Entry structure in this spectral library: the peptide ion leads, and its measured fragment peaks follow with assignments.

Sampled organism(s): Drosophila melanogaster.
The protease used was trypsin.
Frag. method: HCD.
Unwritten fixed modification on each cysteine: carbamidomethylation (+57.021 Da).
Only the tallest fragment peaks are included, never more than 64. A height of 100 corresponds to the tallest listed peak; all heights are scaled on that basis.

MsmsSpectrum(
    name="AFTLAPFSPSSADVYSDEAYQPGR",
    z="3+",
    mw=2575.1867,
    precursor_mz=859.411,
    msms=[(329.195, 100, "y(3)"), (303.399, 98), (120.082, 63, "Imm-F"), (136.076, 63, "Imm-Y"), (1022.455, 53, "y(9)"), (620.318, 52, "y(5)"), (1185.524, 49, "y(10)"), (210.081, 38), (457.255, 38, "y(4)"), (175.120, 34, "y(1)"), (1132.535, 29), (820.399, 27, "y(7)"), (691.357, 27, "y(6)"), (935.428, 26, "y(8)"), (674.016, 24), (302.151, 24, "b(3)-H2O"), (320.162, 24, "b(3)"), (889.553, 23), (486.272, 23, "b(5)-H2O"), (566.771, 22), (504.284, 19, "b(5)"), (789.347, 17), (129.103, 17), (357.214, 15), (888.410, 15), (332.162, 15, "int PFS"), (415.236, 14, "b(4)-H2O"), (339.204, 14), (617.339, 14), (1035.482, 14), (266.151, 13), (458.189, 13, "int PSSAD"), (312.169, 11, "y(3)-NH3"), (805.416, 11), (808.434, 11), (1399.622, 11, "y(12)"), (1140.602, 10), (391.198, 10), (373.189, 10), (219.114, 10, "b(2)"), (191.119, 10, "a(2)"), (987.516, 10), (883.465, 10), (433.248, 9, "b(4)"), (388.227, 9), (476.289, 9, "a(5)"), (147.114, 9), (373.136, 9), (1741.778, 9, "y(16)"), (545.222, 9), (102.056, 8, "Imm-E"), (244.167, 8), (122.188, 8), (235.109, 8, "int FS"), (644.292, 8), (835.438, 8, "b(8)"), (705.360, 8), (2392.070, 8), (871.392, 8, "y(16)(2+)"), (245.131, 7, "int PF"), (286.178, 7, "int TLA"), (329.216, 7), (185.130, 7, "int LA"), (981.522, 7)]
)
Reliability: firm

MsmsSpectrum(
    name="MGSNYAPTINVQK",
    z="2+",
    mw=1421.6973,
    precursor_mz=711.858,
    msms=[(799.470, 100, "y(7)"), (209.251, 82), (870.507, 49, "y(8)"), (136.076, 39, "Imm-Y"), (129.103, 29, "y(1)-H2O"), (229.156, 27), (104.054, 26, "Imm-M"), (303.402, 25), (467.227, 23), (235.109, 21), (314.155, 19), (484.255, 19), (488.286, 19, "y(4)"), (209.238, 18), (271.177, 17), (299.173, 17), (1033.572, 16, "y(9)"), (403.202, 16), (290.119, 15), (179.049, 15), (525.305, 15, "int PTINV"), (439.231, 14), (508.185, 14), (244.094, 14), (426.237, 13, "int PTIN"), (735.442, 13), (506.210, 12), (466.243, 12), (332.166, 12), (189.070, 11, "b(2)"), (175.120, 11), (110.072, 11), (310.141, 11), (521.245, 11), (373.220, 11), (147.113, 10, "y(1)"), (435.171, 10), (344.165, 10), (186.088, 9), (456.257, 9), (553.211, 9, "b(5)"), (579.227, 9), (130.087, 9, "y(1)-NH3"), (653.365, 8, "int PTINVQ"), (171.113, 8), (258.146, 8, "y(2)-NH3"), (133.044, 8), (183.150, 8), (343.162, 8), (202.083, 8), (306.147, 8), (278.114, 8), (120.082, 8), (460.183, 8), (159.093, 8), (448.185, 8), (207.114, 8), (250.087, 7), (201.124, 7), (228.136, 7), (365.148, 7, "int SNY"), (373.119, 7, "b(4)-NH3"), (297.121, 7), (133.061, 7)]
)
Reliability: firm

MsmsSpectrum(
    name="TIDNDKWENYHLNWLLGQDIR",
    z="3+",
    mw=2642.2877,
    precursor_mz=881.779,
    msms=[(788.466, 100), (288.204, 69, "y(2)"), (187.145, 66, "a(2)"), (887.534, 53), (1226.717, 52), (616.381, 41), (227.104, 39), (1114.605, 38, "y(9)"), (687.418, 35), (230.078, 34), (110.072, 31, "Imm-H"), (503.296, 31), (340.188, 30), (701.398, 28, "y(6)"), (588.314, 24, "y(5)"), (1227.526, 23), (303.396, 21), (814.482, 21, "y(7)"), (301.115, 20, "int GQD"), (175.120, 19, "y(1)"), (215.140, 17, "b(2)"), (1000.617, 15), (1000.559, 13, "y(8)"), (1279.556, 12, "b(10)"), (129.103, 12), (1215.598, 11, "y(19)(2+)+i"), (1414.794, 11), (896.413, 11), (120.082, 11), (1314.746, 11), (415.158, 11), (1415.600, 11), (1313.750, 10), (1129.665, 10), (303.179, 10), (813.372, 9, "b(13)-H2O(2+)"), (416.264, 9), (314.136, 9), (1179.060, 9), (1328.574, 9), (1364.749, 8, "y(11)"), (1128.460, 8), (136.076, 8, "Imm-Y"), (1379.583, 8), (202.084, 8), (439.257, 8), (559.239, 7, "b(5)"), (686.308, 7), (1206.578, 7, "y(19)-NH3(2+)"), (199.108, 7), (232.142, 7), (708.818, 7, "b(11)(2+)"), (171.077, 7), (822.375, 7, "b(13)(2+)"), (867.994, 7), (1397.595, 7), (614.364, 7), (821.359, 7), (981.387, 7), (1215.087, 7, "y(19)(2+)"), (159.093, 6, "Imm-W"), (1399.594, 6, "b(11)-NH3"), (201.124, 6), (1310.564, 6)]
)
Reliability: good

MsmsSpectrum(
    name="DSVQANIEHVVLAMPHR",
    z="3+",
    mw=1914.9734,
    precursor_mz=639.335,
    msms=[(303.392, 100), (129.103, 83), (120.082, 79), (823.467, 65, "y(7)"), (409.232, 57, "y(3)"), (136.076, 55), (187.145, 52), (724.396, 51, "y(6)"), (215.140, 41), (147.114, 40), (110.072, 39, "Imm-H"), (540.272, 35, "y(4)"), (611.311, 35, "y(5)"), (284.125, 35, "b(3)-H2O"), (886.527, 32), (175.120, 31, "y(1)"), (203.067, 30, "b(2)"), (922.532, 29, "y(8)"), (674.098, 26), (120.066, 25), (998.532, 25), (175.072, 25, "a(2)"), (1059.592, 24, "y(9)"), (303.414, 23), (203.118, 23), (829.516, 22), (186.088, 22), (743.903, 21, "y(13)(2+)"), (228.135, 21), (1063.621, 21), (185.166, 21), (131.119, 20), (197.129, 20), (101.072, 19, "Imm-Q"), (410.205, 19), (799.417, 19, "y(14)-NH3(2+)"), (708.389, 17, "y(12)(2+)"), (130.087, 16), (299.172, 16, "int VQA"), (207.098, 15), (339.167, 15), (251.122, 15), (276.156, 14), (1000.538, 13), (775.371, 13), (235.109, 13), (159.092, 13), (808.429, 12), (210.115, 12), (211.145, 12), (972.468, 12), (200.140, 11), (1065.479, 11), (737.393, 11), (900.555, 11), (1189.628, 11), (274.123, 11), (664.349, 11), (256.130, 11), (414.201, 10), (189.088, 10), (301.115, 10), (183.150, 10), (674.037, 10)]
)
Reliability: firm

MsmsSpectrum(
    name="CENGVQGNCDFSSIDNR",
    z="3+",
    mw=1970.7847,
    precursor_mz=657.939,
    msms=[(209.629, 100), (173.129, 44), (201.124, 36), (691.340, 31, "y(6)"), (986.555, 27), (604.306, 25, "y(5)"), (303.406, 25), (120.081, 24, "Imm-F"), (209.642, 21), (129.103, 20), (289.163, 19, "y(2)"), (369.225, 17), (575.344, 16), (242.151, 16), (1115.593, 16), (946.410, 14), (650.365, 14), (133.043, 13, "a(1)"), (838.406, 13, "y(7)"), (175.119, 12, "y(1)"), (210.026, 11), (517.274, 11, "y(4)"), (215.140, 11), (210.080, 11), (953.435, 10, "y(8)"), (817.476, 10), (136.076, 10), (147.114, 9), (889.498, 9), (461.147, 8, "b(4)"), (101.072, 8, "Imm-Q"), (290.081, 8, "b(2)"), (960.526, 8), (186.124, 7), (276.065, 7), (330.167, 7), (404.190, 7, "y(3)"), (1101.592, 6), (816.484, 6), (172.073, 6), (894.492, 6), (303.384, 6), (1073.608, 6), (130.087, 6), (892.492, 6), (532.220, 6, "a(5)"), (248.162, 5), (243.134, 5), (159.077, 5), (560.214, 5, "b(5)"), (1353.522, 5), (229.118, 5), (476.273, 4), (283.105, 4), (1617.295, 4), (1117.360, 4), (101.108, 4), (370.224, 4), (212.104, 4), (945.415, 4), (173.093, 4), (447.130, 4, "int GNCD"), (170.093, 4), (688.275, 4, "b(6)")]
)
Reliability: firm